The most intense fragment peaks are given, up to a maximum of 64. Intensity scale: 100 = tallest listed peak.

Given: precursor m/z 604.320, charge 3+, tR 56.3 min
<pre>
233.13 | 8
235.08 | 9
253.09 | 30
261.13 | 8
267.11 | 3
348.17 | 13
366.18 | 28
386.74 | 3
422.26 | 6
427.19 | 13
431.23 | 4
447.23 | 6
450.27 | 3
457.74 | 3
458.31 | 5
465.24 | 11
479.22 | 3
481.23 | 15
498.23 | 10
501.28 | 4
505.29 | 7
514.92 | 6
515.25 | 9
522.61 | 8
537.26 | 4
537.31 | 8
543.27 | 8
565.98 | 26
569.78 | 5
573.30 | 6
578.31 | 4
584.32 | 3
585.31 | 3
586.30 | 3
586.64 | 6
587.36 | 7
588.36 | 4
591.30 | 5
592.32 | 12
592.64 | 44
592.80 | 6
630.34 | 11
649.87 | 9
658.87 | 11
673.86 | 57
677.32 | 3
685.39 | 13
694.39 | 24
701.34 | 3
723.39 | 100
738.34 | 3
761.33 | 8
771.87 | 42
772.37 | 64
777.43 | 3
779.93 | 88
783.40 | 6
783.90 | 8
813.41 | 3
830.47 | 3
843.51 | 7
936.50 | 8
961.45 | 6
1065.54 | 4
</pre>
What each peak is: b2-H2O (235.08); b2 (253.09); b3-H2O (348.17); b3 (366.18); y7++ (386.74); y8++ (422.26); b4-H2O (447.23); y4 (458.31); b4 (465.24); y10++ (537.31); y16+++ (565.98); y12++ (630.34); y13++ (673.86); b13++ (677.32); y14++ (723.39); b7 (738.34); y15++ (779.93); y8 (843.51)
Potential peptides:
- DHLVSGEMVAGKEVAIR, 99%
Cleavages seen: 9 of 16; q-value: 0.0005; Precursor neutral mass: 1809.938 Da; Residues the ladder does not order: G6-E7, M8-V9, G11-E13, V14-R17

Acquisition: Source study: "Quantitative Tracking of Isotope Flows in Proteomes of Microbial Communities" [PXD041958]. Protease: trypsin. Acquisition details: instrument LTQ Orbitrap Velos, fragmentation CID.